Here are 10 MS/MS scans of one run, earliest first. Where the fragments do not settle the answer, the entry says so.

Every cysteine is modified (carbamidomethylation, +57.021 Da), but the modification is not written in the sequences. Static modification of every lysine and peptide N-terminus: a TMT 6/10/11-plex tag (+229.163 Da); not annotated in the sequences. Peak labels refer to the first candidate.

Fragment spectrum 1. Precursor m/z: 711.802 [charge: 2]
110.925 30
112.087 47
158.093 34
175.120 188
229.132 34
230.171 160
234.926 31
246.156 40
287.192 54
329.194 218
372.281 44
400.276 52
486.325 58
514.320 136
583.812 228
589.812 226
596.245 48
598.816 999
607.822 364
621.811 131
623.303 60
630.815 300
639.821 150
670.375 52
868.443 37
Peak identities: 175.120 (y_1), 246.156 (y_2), 287.192 (b_1), 400.276 (b_2), 514.320 (b_3), 158.093 (y_1-NH3), 229.132 (y_2-NH3), 329.194 (y_3-CH4SO), 670.375 (b_5-H3PO4), 372.281 (a_2), 486.325 (a_3), 112.087 (imm R-NH3), 230.171 (intact tag)
Proposed peptide: GLNSS(ph)M(ox)DM(ox)AR
Chance of being right: 60%
Other contenders: GLNS(ph)SM(ox)DM(ox)AR (confidence 40%)
The doubt is over which residue is modified.
Protein match: Ras/Rap GTPase-activating protein SynGAP (Syngap1, F6SEU4)
Organism: Mus musculus

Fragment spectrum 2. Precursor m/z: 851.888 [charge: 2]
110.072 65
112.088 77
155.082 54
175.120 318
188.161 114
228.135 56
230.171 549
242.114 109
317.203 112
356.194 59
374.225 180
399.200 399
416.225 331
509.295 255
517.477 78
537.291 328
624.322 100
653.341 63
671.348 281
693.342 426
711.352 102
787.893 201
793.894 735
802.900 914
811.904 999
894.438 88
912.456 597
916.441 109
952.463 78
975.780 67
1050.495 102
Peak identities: 175.120 (y_1), 416.225 (y_4), 671.348 (y_7), 912.456 (y_10), 317.203 (b_1), 374.225 (b_2), 537.291 (b_3), 624.322 (b_4), 399.200 (y_4-NH3), 653.341 (y_7-H2O), 894.438 (y_10-H2O), 693.342 (b_5-H3PO4), 509.295 (a_3), 802.900 (precursor-H3PO4 2+), 155.082 (internal-PG), 242.114 (internal-PGS), 112.088 (imm R-NH3), 230.171 (intact tag)
Proposed peptide: SGYSS(ph)PGSPGTPGSR
Chance of being right: 95%
Other contenders: none
Elemental formula: C65[13C]4H109N19[15N]O28P
Protein match: Microtubule-associated protein tau (Mapt, P10637)
Organism: Mus musculus
Order taken from the database: P6-S8, P9-T11, P12-S14

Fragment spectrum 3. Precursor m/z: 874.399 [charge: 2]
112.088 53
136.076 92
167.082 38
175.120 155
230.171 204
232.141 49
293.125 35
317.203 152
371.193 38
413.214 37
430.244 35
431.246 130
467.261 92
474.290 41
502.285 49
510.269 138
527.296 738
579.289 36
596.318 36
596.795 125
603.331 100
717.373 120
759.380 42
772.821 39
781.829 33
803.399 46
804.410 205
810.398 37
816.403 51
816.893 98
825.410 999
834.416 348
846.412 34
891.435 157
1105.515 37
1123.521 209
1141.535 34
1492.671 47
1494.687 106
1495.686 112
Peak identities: 175.120 (y_1), 232.141 (y_2), 430.244 (y_4), 527.296 (y_5), 317.203 (b_1), 431.246 (b_2), 502.285 (b_3), 603.331 (b_4), 717.373 (b_5), 804.410 (b_6), 891.435 (b_7), 413.214 (y_4-NH3), 510.269 (y_5-NH3), 596.318 (y_6-H3PO4), 759.380 (y_7-H3PO4), 846.412 (y_8-H3PO4), 1123.521 (b_9-H3PO4), 474.290 (a_3), 825.410 (precursor-H3PO4 2+), 112.088 (imm R-NH3), 136.076 (imm Y), 230.171 (intact tag)
Proposed peptide: SNATNSSYS(ph)PPTGR
Chance of being right: 99%
Other contenders: none
Elemental formula: C66[13C]4H112N20[15N]O29P
Protein match: Rho guanine nucleotide exchange factor TIAM1 (Tiam1, Q60610)
Organism: Mus musculus
Order taken from the database: Y8-S9, P11-T12

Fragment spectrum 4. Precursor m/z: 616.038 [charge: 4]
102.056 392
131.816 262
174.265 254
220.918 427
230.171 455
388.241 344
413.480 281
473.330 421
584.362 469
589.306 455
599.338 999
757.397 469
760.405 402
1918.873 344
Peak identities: 589.306 (y_6), 757.397 (y_8), 388.241 (b_2), 760.405 (b_6), 102.056 (imm E), 230.171 (intact tag)
Proposed peptide: ASVASDPES(ph)PPGGNEPAAASGQR
Chance of being right: 60%
Other contenders: anything else (confidence 40%)

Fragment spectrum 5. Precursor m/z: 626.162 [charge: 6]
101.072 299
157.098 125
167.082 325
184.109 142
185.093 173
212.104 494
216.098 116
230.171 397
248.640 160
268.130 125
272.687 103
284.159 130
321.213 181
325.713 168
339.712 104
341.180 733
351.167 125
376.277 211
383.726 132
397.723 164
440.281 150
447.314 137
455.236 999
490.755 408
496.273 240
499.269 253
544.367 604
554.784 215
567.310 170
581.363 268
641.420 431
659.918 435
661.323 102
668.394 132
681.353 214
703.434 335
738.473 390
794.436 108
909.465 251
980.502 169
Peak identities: 376.277 (y_1), 447.314 (y_2), 544.367 (y_3), 272.687 (y_3 2+), 641.420 (y_4), 321.213 (y_4 2+), 738.473 (y_5), 496.273 (b_2), 248.640 (b_2 2+), 567.310 (b_3), 284.159 (b_3 2+), 681.353 (b_4), 341.180 (b_4 2+), 794.436 (b_5), 397.723 (b_5 2+), 909.465 (b_6), 455.236 (b_6 2+), 980.502 (b_7), 490.755 (b_7 2+), 554.784 (b_8 2+), 659.918 (y_9-H3PO4 2+), 703.434 (y_10-H3PO4 2+), 661.323 (b_11-H2O 2+), 157.098 (internal-PS-CO), 167.082 (internal-PS-H2O), 184.109 (internal-PN-CO), 185.093 (internal-PS), 212.104 (internal-PN), 216.098 (internal-QS), 101.072 (imm Q), 230.171 (intact tag)
Proposed peptide: EHANIDAQSGSQAPNPSTTISPGKS(ph)PPPAK
Chance of being right: 85%
Other contenders: anything else (confidence 15%)
Elemental formula: C150[13C]12H263N41[15N]3O55P
Protein match: NAD-dependent protein deacetylase sirtuin-2 (Sirt2, Q8VDQ8)
Organism: Mus musculus
Order taken from the database: E1-H2, S9-S25

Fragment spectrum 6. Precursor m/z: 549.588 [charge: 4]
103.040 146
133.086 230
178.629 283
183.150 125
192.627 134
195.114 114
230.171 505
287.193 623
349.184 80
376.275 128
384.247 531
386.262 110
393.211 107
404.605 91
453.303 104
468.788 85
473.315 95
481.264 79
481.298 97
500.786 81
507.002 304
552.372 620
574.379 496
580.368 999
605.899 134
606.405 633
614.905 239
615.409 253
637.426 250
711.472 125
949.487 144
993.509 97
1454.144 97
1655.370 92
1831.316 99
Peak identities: 376.275 (y_1), 574.379 (y_3), 287.193 (b_1), 384.247 (b_2), 481.298 (b_3), 580.368 (b_4), 605.899 (y_7-H3PO4 2+), 453.303 (a_3), 552.372 (a_4), 230.171 (intact tag)
Proposed peptide: GPPVPPLPKVT(ph)PTK
Chance of being right: 99%
Other contenders: none
Elemental formula: C92[13C]12H175N19[15N]3O26P
Order taken from the database: P5-T11, P12-T13

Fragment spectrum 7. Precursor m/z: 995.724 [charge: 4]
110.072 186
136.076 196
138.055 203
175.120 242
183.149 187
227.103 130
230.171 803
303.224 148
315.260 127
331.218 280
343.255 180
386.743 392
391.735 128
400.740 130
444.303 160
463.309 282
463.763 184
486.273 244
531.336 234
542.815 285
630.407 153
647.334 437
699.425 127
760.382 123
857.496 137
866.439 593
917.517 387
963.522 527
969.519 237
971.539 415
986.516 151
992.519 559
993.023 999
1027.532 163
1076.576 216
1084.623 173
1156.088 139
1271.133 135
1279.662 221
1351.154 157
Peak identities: 175.120 (y_1), 866.439 (y_7), 1076.576 (y_9), 992.519 (y_17 2+), 343.255 (b_1), 444.303 (b_2), 531.336 (b_3), 630.407 (b_4), 647.334 (y_11-NH3 2+), 699.425 (b_5-H3PO4), 857.496 (b_7-H3PO4), 971.539 (b_8-H3PO4), 1084.623 (b_9-H3PO4), 315.260 (a_1), 136.076 (imm Y), 230.171 (intact tag), 993.023 (y_17 2+ M+1)
Proposed peptide: ITSVS(ph)TGNLCTEEQS(ph)PPPRPEAYPIPTQTYTR
Chance of being right: 65%
Other contenders: ITSVST(ph)GNLCTEEQS(ph)PPPRPEAYPIPTQTYTR (confidence 10%); ITSVS(ph)TGNLCT(ph)EEQSPPPRPEAYPIPTQTYTR (confidence 10%); anything else (confidence 15%)
The doubt is over which residue is modified.
Protein match: Afadin (Afdn, Q9QZQ1)
Organism: Mus musculus

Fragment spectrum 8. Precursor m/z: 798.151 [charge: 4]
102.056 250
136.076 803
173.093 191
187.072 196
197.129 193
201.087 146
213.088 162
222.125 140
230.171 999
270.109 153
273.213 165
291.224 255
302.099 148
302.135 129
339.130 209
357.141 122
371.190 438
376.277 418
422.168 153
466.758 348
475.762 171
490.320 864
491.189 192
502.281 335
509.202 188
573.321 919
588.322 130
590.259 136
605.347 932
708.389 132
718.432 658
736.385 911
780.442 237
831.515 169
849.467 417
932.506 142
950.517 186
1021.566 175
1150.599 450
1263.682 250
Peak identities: 376.277 (y_1), 490.320 (y_2), 605.347 (y_3), 718.432 (y_4), 831.515 (y_5), 502.281 (b_3), 573.321 (b_4), 736.385 (b_5), 849.467 (b_6), 950.517 (b_7), 1150.599 (b_9), 1263.682 (b_10), 588.322 (y_3-NH3), 932.506 (b_7-H2O), 708.389 (a_5), 173.093 (internal-TA), 187.072 (internal-AD), 201.087 (internal-AE), 213.088 (internal-PD), 270.109 (internal-PDG), 302.099 (internal-DGE), 302.135 (internal-TAE), 357.141 (internal-PDGS), 102.056 (imm E), 136.076 (imm Y), 230.171 (intact tag)
Proposed peptide: TGNAYLTAELST(ph)PDGSVADGEILDNK
Chance of being right: 60%
Other contenders: TGNAYLTAELSTPDGS(ph)VADGEILDNK (confidence 25%); TGNAYLTAELS(ph)TPDGSVADGEILDNK (confidence 15%)
The doubt is over which residue is modified.

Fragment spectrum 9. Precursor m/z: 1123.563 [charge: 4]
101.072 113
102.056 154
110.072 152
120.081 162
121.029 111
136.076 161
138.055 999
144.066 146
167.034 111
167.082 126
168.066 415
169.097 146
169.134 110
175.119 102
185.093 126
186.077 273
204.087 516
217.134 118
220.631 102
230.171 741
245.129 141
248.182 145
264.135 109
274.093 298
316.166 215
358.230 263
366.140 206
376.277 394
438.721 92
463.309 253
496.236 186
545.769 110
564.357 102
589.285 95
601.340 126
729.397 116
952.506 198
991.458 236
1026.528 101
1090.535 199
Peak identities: 376.277 (y_1), 601.340 (b_3), 729.397 (b_4), 991.458 (b_6), 1090.535 (b_7), 952.506 (y_13-H3PO4 2+), 1026.528 (b_7-CH4SO), 101.072 (imm Q), 102.056 (imm E), 120.081 (imm F), 230.171 (intact tag)
Proposed peptide: ELEQM(ox)DVSSEVNIVNPFALEPTTLDNEDS(ph)DTKK
Chance of being right: 20%
Other contenders: ELEQM(ox)DVSSEVNIVNPFALEPT(ph)TLDNEDSDTKK (confidence 15%); ELEQM(ox)DVSSEVNIVNPFALEPTT(ph)LDNEDSDTKK (confidence 10%); ELEQM(ox)DVSSEVNIVNPFALEPTTLDNEDSDT(ph)KK (confidence 10%); anything else (confidence 45%)
The doubt is over which residue is modified.

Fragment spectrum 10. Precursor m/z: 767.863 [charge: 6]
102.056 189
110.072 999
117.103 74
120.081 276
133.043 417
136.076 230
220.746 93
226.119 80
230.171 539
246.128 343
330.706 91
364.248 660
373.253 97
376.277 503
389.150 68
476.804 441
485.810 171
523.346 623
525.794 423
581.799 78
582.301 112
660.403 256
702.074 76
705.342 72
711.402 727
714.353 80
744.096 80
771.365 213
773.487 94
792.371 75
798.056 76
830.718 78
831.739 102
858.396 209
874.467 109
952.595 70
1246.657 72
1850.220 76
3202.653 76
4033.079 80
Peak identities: 376.277 (y_1), 523.346 (y_2), 660.403 (y_3), 330.706 (y_3 2+), 773.487 (y_4), 581.799 (y_7 2+), 771.365 (y_10 2+), 705.342 (y_15 3+), 525.794 (b_5 2+), 364.248 (b_3-H3PO4 2+), 952.595 (b_5-H3PO4), 476.804 (b_5-H3PO4 2+), 874.467 (b_12-H3PO4 2+), 226.119 (internal-PQ), 389.150 (internal-CLD), 102.056 (imm E), 110.072 (imm H), 120.081 (imm F), 133.043 (imm C(cam)), 136.076 (imm Y), 230.171 (intact tag), 582.301 (y_7 2+ M+1)
Proposed peptide: AKS(ph)PQPPVEEEDEHFDDTVVCLDTYNCDLHFK
Chance of being right: 90%
Other contenders: none
Elemental formula: C190[13C]12H305N45[15N]3O68PS2
Protein match: Heterogeneous nuclear ribonucleoprotein U (Hnrnpu, Q8VEK3)
Organism: Mus musculus
Order taken from the database: A1-Q5, P6-D17, T18-L22, D23-Y25, N26-D28

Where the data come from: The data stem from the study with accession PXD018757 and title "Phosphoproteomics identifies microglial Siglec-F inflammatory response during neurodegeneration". The sample originates from Mus musculus. Sample details: method: TMT labelled, phosphopeptide enrichment, LC-MS/MS. Proteolysis: trypsin. Fragment ions were generated by HCD.